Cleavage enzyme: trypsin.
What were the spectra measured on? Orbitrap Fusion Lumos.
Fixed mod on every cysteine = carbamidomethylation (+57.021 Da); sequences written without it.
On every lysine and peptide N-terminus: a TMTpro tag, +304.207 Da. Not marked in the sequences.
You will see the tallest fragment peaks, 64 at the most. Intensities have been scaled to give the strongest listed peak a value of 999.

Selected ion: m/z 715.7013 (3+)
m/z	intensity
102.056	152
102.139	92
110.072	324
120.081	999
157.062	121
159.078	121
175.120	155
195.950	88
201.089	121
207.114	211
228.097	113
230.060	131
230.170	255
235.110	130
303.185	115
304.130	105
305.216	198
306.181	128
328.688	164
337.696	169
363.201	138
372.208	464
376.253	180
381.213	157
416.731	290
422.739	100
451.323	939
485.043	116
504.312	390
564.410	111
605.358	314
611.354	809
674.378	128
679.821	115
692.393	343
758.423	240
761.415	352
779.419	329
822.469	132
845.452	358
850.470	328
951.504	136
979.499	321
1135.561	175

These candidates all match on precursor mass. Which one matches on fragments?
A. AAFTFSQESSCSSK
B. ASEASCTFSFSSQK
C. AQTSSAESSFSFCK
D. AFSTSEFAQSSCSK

Candidate C. Totals of matched b and y ions: 2 for A, 2 for B, 12 for C and 2 for D.

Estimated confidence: very high, 99%
Annotation: 451.323 y1; 611.354 y2; 306.181 y2 2+; 758.423 y3; 845.452 y4; 376.253 b1; 504.312 b2; 605.358 b3; 692.393 b4; 779.419 b5; 850.470 b6; 979.499 b7; 674.378 b4-H2O; 761.415 b5-H2O; 1135.561 b9-H2O; 822.469 a6; 159.078 internal SA; 201.089 internal AE; 207.114 internal SF-CO; 235.110 internal SF; 102.056 Imm-E; 120.081 Imm-F; 305.216 cleaved tag